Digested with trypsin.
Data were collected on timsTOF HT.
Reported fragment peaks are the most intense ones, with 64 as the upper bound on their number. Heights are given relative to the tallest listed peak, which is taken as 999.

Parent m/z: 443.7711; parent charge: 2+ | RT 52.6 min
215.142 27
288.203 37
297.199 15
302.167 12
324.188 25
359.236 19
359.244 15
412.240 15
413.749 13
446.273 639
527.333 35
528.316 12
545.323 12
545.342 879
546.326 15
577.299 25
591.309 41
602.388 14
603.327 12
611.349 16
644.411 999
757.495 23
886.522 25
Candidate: EIVVSALR
ID confidence: 0.99
Molecular formula: C39H71N11O12
Monoisotopic mass: 885.5284 Da
Mass error: -0.8 ppm
Share of listed intensity explained: 91%
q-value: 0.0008
Order not shown by the fragments: S5-A6, L7-R8
Annotation:
  644.41 y6
  545.34 y5
  446.27 y4
  288.20 y2
  527.33 y5-H2O
  215.14 a2
  757.50 y7
  528.32 y5-NH3